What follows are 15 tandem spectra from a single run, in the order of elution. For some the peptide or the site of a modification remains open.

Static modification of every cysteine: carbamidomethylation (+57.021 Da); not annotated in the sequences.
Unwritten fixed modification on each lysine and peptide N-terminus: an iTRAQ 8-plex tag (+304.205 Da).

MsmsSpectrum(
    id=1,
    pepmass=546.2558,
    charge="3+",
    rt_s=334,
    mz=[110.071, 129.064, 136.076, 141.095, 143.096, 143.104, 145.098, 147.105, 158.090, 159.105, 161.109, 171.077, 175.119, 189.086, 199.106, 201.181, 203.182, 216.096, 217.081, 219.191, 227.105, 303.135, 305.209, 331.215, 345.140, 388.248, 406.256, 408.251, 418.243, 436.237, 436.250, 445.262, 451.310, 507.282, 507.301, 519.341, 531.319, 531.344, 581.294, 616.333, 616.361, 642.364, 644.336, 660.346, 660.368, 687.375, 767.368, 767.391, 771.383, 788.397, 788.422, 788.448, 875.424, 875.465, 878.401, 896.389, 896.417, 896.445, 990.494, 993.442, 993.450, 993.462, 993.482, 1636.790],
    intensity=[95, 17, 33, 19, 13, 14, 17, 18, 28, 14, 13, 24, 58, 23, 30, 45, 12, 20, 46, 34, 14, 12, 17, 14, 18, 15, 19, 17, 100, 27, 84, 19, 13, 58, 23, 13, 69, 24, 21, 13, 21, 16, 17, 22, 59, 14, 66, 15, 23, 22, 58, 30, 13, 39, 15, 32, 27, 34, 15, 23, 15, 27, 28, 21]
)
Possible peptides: no reliable match

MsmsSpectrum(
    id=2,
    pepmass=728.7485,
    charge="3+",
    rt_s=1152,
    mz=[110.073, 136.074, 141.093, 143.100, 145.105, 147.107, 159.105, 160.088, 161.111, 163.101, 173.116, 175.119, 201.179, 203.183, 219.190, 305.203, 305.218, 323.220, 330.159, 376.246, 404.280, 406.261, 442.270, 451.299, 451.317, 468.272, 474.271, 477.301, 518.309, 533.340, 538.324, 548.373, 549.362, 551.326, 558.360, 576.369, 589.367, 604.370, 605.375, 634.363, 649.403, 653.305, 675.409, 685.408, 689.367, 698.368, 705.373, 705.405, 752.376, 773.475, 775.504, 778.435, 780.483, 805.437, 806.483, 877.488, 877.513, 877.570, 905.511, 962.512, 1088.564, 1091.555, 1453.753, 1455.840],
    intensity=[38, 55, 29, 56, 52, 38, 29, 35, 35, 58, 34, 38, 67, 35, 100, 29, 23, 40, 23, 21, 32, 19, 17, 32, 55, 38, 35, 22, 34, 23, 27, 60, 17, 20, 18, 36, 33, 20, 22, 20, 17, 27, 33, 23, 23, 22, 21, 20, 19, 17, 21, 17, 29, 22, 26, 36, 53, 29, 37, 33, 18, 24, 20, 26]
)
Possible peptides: no reliable match

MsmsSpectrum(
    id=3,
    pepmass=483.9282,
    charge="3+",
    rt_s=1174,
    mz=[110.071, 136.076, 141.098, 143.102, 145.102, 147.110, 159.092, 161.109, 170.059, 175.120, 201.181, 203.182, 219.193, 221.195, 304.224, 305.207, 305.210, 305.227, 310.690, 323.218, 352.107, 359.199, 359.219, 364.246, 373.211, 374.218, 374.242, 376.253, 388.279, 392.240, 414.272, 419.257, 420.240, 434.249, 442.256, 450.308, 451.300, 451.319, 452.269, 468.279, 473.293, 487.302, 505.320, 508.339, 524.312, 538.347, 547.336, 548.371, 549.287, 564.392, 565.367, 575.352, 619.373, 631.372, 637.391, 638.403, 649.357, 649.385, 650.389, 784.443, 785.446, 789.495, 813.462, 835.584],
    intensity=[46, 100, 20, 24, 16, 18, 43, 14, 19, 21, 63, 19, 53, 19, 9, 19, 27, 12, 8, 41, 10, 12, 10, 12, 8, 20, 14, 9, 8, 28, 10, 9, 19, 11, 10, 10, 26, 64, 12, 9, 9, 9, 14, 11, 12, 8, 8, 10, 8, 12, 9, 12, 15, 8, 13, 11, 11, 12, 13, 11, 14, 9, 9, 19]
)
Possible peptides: no reliable match

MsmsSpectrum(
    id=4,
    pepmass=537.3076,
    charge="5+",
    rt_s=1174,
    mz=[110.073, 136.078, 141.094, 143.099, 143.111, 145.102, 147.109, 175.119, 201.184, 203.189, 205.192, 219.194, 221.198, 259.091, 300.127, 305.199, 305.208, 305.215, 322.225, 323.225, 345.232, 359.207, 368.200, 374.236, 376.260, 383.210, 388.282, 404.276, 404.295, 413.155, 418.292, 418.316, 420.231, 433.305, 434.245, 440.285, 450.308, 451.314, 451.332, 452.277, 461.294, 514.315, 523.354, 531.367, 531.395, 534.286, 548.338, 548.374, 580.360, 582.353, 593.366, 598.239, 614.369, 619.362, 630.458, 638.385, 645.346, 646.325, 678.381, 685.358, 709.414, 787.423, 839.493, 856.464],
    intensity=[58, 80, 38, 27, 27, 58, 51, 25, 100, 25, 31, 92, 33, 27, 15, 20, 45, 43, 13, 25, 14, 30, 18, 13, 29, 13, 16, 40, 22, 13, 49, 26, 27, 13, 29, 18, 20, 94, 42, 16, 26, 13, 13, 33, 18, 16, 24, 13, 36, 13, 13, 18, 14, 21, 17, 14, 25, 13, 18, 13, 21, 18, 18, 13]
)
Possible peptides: none found

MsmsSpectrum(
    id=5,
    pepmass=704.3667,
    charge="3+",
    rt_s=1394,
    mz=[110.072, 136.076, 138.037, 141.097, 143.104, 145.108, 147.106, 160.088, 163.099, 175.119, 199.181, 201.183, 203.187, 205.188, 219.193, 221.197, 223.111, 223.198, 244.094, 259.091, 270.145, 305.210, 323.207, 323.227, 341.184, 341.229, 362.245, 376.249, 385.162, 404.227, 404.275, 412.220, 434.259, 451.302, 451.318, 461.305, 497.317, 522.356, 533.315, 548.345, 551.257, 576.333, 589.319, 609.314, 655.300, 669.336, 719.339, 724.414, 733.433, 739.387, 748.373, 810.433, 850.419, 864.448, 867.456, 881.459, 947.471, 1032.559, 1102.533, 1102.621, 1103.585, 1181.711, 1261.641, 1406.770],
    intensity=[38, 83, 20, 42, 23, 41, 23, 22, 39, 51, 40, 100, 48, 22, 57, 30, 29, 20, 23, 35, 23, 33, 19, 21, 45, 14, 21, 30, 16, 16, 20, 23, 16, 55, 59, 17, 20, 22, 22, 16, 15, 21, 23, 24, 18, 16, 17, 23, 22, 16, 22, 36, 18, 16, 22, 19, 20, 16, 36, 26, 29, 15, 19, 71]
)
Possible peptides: no reliable match

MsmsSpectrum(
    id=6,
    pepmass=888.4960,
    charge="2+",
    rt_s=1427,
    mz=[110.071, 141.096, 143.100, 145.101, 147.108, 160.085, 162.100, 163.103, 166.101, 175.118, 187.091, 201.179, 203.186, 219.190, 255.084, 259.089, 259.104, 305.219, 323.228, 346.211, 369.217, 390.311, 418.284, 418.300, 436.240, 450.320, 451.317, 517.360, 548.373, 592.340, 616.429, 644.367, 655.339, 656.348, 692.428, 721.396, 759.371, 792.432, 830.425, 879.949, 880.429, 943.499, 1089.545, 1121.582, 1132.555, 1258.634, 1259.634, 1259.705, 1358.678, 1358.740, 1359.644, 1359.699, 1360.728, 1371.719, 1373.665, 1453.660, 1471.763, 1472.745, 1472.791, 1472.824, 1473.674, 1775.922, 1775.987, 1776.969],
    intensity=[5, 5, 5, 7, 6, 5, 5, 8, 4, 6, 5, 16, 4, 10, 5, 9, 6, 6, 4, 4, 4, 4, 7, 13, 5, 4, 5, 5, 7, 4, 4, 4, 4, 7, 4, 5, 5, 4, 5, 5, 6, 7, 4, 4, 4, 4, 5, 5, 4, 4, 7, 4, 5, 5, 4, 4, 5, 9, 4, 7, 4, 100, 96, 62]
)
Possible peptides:
1) IVVMAGQEGPTITR (leaning)
Peak labels:
  175.118 y1
  418.300 b1
  517.360 b2
  616.429 b3
  644.367 y6
  1259.634 y12
  1775.987 p

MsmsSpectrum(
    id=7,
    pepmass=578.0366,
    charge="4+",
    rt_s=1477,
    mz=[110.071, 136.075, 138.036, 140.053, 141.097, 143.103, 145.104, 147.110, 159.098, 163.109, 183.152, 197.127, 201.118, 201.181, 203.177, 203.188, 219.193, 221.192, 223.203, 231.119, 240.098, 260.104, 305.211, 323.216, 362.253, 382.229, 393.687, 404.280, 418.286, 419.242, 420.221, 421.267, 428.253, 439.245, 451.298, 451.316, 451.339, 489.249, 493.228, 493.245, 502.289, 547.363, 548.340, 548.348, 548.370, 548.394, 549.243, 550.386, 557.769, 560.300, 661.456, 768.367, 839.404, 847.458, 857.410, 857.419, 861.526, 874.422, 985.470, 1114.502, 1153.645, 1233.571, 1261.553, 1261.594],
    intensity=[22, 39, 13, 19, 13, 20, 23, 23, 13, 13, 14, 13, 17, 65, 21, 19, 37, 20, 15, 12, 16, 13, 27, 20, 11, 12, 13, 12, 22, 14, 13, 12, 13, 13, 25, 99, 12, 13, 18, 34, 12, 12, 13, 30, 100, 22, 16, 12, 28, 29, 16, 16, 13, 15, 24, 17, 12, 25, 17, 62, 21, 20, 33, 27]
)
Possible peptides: no peptide assigned

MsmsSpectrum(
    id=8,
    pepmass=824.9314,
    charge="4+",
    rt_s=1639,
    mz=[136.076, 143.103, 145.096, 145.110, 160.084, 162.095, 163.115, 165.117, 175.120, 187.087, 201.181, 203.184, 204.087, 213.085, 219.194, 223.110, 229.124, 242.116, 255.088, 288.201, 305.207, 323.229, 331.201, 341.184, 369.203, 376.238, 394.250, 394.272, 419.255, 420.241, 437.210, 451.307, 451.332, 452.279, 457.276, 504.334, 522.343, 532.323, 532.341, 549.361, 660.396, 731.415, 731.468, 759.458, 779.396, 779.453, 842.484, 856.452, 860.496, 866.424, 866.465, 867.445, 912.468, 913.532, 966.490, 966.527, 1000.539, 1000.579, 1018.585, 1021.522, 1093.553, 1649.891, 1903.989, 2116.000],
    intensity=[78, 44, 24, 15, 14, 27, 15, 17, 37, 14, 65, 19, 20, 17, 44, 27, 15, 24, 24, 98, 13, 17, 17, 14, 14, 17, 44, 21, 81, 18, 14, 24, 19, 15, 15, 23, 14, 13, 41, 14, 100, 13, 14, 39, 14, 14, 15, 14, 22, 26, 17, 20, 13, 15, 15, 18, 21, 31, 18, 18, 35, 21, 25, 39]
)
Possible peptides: no reliable match

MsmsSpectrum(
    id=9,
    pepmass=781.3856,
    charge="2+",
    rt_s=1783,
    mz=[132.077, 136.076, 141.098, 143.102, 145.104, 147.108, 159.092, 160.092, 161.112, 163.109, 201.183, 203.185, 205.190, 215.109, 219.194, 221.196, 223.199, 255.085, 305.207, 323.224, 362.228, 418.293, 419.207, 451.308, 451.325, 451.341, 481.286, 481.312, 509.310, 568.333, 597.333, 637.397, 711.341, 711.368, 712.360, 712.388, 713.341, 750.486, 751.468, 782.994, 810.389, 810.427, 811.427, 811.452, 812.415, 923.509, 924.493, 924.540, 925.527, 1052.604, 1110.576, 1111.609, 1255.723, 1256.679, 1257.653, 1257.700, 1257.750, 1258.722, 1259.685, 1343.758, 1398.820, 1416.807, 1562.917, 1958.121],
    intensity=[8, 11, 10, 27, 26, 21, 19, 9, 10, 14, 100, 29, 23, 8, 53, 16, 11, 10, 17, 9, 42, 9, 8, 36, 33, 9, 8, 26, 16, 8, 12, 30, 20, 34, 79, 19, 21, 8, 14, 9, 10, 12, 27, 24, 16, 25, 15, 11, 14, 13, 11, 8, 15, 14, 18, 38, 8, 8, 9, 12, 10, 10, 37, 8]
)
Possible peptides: unidentified

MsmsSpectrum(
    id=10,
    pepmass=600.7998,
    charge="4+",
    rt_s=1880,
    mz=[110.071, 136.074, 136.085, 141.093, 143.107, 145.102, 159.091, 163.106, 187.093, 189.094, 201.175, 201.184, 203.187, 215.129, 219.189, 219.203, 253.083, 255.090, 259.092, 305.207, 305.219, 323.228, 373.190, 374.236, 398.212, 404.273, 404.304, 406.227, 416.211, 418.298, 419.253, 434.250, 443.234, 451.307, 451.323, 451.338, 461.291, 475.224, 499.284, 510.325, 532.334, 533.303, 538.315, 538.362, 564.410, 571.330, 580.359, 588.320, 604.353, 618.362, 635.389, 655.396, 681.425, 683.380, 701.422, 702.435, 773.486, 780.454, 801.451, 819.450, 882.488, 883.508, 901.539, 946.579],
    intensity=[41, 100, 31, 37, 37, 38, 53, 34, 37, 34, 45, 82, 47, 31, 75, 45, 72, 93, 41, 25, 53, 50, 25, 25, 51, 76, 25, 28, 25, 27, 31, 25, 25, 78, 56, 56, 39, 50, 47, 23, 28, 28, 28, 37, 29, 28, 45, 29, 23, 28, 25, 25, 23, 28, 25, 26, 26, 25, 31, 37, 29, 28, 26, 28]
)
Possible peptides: no confident match

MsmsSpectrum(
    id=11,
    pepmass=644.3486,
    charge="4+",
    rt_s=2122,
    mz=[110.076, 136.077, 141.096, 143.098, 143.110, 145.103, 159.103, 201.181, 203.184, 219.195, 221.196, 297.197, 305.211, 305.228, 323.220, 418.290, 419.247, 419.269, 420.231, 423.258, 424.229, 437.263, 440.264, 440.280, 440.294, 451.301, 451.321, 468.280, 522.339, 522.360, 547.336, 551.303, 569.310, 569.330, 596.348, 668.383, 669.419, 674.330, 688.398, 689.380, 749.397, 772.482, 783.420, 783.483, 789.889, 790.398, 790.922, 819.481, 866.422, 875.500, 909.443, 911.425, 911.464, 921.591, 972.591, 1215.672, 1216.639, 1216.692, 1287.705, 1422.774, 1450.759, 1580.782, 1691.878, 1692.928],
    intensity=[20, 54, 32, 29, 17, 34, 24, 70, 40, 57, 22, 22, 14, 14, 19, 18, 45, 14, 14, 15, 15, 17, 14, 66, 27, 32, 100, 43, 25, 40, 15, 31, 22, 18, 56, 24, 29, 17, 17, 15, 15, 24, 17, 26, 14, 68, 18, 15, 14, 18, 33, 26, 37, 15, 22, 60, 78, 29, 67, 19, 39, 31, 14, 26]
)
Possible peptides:
1) NLEVLELDFESNNAACK (doubtful)
2) YLSDNNHGRTEFERVK picked at isotope +1 (doubtful)
Peak labels (top candidate):
  305.211 whole tag
  419.247 b1
  451.321 y1

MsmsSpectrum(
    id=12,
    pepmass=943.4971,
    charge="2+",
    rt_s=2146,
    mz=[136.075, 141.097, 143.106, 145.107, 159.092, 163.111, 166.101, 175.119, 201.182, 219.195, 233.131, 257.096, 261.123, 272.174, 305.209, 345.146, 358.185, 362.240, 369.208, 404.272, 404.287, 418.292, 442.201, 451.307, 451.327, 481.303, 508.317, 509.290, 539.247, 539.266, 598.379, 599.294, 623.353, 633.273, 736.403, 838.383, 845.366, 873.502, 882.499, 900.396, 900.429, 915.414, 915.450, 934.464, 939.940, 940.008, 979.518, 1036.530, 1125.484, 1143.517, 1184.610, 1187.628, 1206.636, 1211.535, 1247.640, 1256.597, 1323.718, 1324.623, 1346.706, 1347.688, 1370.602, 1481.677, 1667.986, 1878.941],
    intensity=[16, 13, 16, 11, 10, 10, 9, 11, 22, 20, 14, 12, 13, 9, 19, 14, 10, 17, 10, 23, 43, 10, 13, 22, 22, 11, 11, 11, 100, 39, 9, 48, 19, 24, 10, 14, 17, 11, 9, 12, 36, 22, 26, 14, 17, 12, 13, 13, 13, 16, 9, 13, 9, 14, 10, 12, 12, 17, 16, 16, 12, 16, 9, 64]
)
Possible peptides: unidentified
Several fragments fit a peptide of similar m/z: VPPGSMYPNVPPYY (2+, m/z 942.99): y2 345.146, y3 442.201, y4 539.247, y9 1143.517, b9 1247.640, b10 1346.706, y13 1481.677

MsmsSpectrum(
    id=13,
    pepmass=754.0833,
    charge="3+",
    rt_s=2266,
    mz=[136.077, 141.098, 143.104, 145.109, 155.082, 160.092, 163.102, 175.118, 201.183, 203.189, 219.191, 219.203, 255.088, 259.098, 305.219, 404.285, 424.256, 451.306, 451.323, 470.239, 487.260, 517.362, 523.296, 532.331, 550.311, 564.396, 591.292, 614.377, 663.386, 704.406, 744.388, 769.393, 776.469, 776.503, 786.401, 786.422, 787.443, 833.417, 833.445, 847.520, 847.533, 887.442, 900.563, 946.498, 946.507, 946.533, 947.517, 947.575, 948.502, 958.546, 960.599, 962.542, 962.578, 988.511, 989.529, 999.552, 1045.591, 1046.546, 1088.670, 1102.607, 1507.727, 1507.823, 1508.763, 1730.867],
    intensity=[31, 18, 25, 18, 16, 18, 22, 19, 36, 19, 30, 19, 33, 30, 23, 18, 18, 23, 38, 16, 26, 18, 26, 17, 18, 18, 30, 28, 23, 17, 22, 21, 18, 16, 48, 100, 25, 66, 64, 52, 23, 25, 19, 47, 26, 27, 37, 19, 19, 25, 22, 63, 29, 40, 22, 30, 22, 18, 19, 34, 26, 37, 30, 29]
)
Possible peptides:
1) VNAAGALSNLVRHSDK (doubtful)
Peak labels:
  404.285 b1
  451.323 y1
  523.296 y6++
  946.533 y5
  1045.591 y6
  1102.607 b9

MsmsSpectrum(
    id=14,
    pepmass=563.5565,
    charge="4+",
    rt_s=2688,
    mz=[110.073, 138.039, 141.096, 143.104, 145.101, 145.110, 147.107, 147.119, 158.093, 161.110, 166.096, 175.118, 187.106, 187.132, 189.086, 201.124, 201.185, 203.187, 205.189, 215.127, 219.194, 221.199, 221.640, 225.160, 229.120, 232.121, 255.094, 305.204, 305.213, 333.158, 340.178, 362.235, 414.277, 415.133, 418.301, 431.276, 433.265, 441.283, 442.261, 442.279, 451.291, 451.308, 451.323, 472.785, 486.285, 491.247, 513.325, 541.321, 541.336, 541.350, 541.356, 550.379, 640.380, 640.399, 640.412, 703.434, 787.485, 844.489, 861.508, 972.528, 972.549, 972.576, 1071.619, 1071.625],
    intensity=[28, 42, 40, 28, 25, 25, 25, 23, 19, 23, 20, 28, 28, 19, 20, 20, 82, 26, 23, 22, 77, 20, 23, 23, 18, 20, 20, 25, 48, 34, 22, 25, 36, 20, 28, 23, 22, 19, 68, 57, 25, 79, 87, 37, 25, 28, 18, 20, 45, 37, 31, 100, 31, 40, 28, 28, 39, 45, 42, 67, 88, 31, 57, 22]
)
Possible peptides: unassigned

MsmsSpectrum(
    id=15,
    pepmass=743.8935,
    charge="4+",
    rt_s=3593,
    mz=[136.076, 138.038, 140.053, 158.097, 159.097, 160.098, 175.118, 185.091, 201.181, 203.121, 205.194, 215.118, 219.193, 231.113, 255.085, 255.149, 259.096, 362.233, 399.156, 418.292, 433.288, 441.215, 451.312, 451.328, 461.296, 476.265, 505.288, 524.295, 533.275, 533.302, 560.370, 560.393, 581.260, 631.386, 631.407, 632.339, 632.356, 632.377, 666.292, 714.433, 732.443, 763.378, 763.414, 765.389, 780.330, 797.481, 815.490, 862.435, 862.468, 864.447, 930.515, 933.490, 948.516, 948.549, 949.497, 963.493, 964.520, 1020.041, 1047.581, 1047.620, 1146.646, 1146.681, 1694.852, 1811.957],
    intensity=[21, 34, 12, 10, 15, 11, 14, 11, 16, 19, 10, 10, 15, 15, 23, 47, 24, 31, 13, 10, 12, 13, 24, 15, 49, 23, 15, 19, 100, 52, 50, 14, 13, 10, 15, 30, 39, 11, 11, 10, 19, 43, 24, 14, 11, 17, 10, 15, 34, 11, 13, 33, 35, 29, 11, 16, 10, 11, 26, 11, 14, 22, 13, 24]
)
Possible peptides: unidentified

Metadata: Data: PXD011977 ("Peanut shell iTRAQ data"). The sample was obtained from Arachis hypogaea. Experimental condition: run type: fraction series; material: shell; extract: high-pH reversed-phase peptide fraction; itraq channels: mixed treatment conditions. Proteins were proteolysed with trypsin. Measurements were performed with TripleTOF 5600 as the instrument.